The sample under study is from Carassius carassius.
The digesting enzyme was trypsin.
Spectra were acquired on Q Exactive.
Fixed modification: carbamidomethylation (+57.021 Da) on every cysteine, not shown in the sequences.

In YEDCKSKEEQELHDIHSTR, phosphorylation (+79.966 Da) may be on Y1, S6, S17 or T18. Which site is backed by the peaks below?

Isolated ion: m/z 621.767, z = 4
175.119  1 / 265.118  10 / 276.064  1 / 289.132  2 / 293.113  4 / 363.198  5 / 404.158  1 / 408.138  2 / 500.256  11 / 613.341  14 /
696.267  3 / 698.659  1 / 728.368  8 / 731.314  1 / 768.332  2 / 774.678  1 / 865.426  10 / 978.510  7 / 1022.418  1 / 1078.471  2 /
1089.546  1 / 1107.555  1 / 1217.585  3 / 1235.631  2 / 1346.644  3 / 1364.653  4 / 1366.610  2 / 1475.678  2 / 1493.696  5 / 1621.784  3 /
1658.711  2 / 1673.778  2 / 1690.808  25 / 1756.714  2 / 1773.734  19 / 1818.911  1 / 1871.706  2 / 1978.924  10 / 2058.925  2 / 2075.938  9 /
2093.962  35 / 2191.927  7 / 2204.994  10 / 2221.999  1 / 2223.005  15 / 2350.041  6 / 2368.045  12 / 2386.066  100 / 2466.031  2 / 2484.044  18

It sits on S6: YEDCKS(+79.97)KEEQELHDIHSTR. With the modification on S6 there is a fit to b2+ at 293.113, b5+ at 696.267 and y17+ at 2191.927; with it on Y1 there is not. Judged by y4+ at 500.256, y5+ at 613.341 and y7+ at 865.426, the fit is to S6 and not to S17. When tested against y4+ at 500.256, y5+ at 613.341 and y7+ at 865.426, the placement at S6 holds and the placement at T18 does not.

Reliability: 99%
Annotated peaks: 175.12: y1+; 265.12: a2+; 276.06: int. DC; 289.13: int. CK; 293.11: b2+; 363.20: y3+; 404.16: int. DCK; 408.14: b3+; 500.26: y4+; 613.34: y5+; 696.27: b5+; 728.37: y6+; 731.31: y17+++; 865.43: y7+; 978.51: y8+; 1022.42: b8-H3PO4+; 1089.55: y9-H2O+; 1107.56: y9+; 1217.59: y10-H2O+; 1346.64: y11-H2O+; 1364.65: y11+; 1475.68: y12-H2O+; 1493.70: y12+; 1621.78: y13+; 1658.71: b13-H3PO4+; 1690.81: y14-H3PO4+; 1773.73: b14-H3PO4+; 1818.91: y15-H3PO4+; 1871.71: b14+; 1978.92: y16-H3PO4+; 2058.93: y16-H2O+; 2093.96: y17-H3PO4+; 2191.93: y17+; 2223.01: y18-H3PO4+; 2484.04: precursor+